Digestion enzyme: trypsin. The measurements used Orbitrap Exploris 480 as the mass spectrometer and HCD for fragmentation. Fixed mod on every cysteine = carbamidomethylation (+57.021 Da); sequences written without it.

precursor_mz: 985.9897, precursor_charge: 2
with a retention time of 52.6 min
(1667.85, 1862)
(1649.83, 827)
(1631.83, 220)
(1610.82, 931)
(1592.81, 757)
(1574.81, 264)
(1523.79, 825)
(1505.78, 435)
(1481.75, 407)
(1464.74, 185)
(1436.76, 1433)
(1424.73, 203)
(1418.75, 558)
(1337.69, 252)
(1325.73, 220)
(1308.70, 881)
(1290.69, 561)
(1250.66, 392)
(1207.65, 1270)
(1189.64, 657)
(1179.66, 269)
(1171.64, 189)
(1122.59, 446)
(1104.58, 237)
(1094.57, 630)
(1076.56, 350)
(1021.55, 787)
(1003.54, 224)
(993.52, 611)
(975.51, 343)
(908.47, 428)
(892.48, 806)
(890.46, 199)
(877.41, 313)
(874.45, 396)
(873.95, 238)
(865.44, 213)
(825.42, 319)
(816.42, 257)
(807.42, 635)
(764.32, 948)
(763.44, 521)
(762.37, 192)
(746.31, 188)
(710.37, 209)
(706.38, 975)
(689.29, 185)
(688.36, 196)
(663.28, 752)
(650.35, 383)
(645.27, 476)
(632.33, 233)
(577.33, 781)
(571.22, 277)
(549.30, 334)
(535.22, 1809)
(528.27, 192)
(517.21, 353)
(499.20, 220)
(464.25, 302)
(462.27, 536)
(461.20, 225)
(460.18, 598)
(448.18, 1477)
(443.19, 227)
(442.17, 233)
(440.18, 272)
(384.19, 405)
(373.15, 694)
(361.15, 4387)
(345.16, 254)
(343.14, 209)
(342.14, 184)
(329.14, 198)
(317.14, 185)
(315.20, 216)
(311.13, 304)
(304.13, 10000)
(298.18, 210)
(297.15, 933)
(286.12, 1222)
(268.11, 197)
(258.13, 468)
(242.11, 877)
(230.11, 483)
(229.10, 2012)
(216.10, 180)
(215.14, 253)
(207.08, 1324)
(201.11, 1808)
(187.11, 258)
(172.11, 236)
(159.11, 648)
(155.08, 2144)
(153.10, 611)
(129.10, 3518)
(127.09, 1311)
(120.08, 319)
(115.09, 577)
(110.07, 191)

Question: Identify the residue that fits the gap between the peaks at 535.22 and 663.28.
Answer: They sit 128.06 apart, and that matches glutamine (Q) (residue mass 128.06).

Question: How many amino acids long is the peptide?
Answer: Residue count: 19.

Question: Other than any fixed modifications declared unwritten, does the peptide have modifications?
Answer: None to report.

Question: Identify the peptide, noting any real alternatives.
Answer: SVKFSTLETTLTQSSGPMG
Chance of being right: 0.99

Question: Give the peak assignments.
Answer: 304.13 y3, 361.15 y4, 155.08 int GP, 229.10 int PM, 1667.85 b16, 535.22 y6, 201.11 int PM-CO, 448.18 y5, 1436.76 b13, 207.08 y2, 127.09 int GP-CO, 1207.65 b11, 286.12 y3-H2O, 764.32 y8, 1610.82 b15, 1308.70 b12, 242.11 int SGP, 1649.83 b16-H2O, 1523.79 b14, 892.48 b8, 1592.81 b15-H2O, 663.28 y7, 373.15 int SGPM, 1189.64 b11-H2O, 159.11 a2, 1094.57 b10, 993.52 b9, 1290.69 b12-H2O, 1418.75 b13-H2O, 462.27 b4, 763.44 b7, 230.11 int TQ, 645.27 y7-H2O, 1505.78 b14-H2O, 874.45 b17-H2O++ isotope, 650.35 b6, 517.21 y6-H2O, 1076.56 b10-H2O, 975.51 b9-H2O, 549.30 b5, 120.08 Imm-F, 825.42 b16-H2O++, 877.41 y9, 464.25 int KFST, 1179.66 a11, 187.11 b2, 215.14 int TL, 873.95 b17-H2O++, 632.33 b6-H2O, 315.20 b3, 298.18 b3-NH3, 343.14 y4-H2O, 710.37 b13-NH3++, 329.14 int SSGP, 746.31 y8-H2O, 317.14 int TQS, 216.10 int QS

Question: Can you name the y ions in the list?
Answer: y2, y3, y4, y5, y6, y7, y8 and y9.

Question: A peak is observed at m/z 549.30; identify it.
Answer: That's b5 at m/z 549.30, in other words the first 5 residues (SVKFS), charge 1+.